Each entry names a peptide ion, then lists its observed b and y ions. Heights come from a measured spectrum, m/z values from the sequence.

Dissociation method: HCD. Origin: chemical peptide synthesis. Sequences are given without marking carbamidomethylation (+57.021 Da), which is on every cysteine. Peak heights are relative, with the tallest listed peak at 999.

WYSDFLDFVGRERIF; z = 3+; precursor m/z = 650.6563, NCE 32
166.086 20 y1
350.150 40 b2
389.222 10 y6²⁺
435.271 20 y3
438.756 20 y7²⁺
512.290 280 y8²⁺
569.804 80 y9²⁺
626.346 140 y10²⁺
699.880 320 y11²⁺
757.394 190 y12²⁺
800.910 999 y13²⁺
882.441 519 y14²⁺

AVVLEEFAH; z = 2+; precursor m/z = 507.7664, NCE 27
156.077 320 y1
171.113 999 b2
227.114 140 y2
270.181 480 b3
373.179 40 y6²⁺
374.182 150 y3
422.714 50 y7²⁺
503.225 120 y4
632.267 390 y5
745.352 320 y6
844.420 210 y7

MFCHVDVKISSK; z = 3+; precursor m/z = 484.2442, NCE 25
147.113 40 y1
234.145 40 y2
279.116 90 b2
281.682 40 y5²⁺
321.177 60 y3
331.216 759 y6²⁺
388.729 30 y7²⁺
395.654 30 b6²⁺
434.261 190 y4
438.263 40 y8²⁺
439.147 30 b3
506.793 230 y9²⁺
509.236 10 b8²⁺
562.356 70 y5
565.778 10 b9²⁺
576.206 40 b4
586.808 789 y10²⁺
652.810 20 b11²⁺
660.342 999 y11²⁺
661.424 40 y6
675.274 20 b5
776.451 70 y7
790.301 360 b6
875.520 50 y8
889.370 40 b7
1012.579 20 y9

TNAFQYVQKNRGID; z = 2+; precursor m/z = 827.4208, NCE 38
216.098 999 b2
287.135 729 b3
434.203 60 b4
460.251 70 y4
465.262 10 y8²⁺
546.793 20 y9²⁺
562.262 30 b5
574.294 160 y5
684.357 30 y11²⁺
702.389 170 y6
719.875 30 y12²⁺
725.325 20 b6
830.448 280 y7
929.516 350 y8
1092.580 400 y9
1220.638 250 y10
1350.691 20 b11
1367.707 130 y11
1438.744 50 y12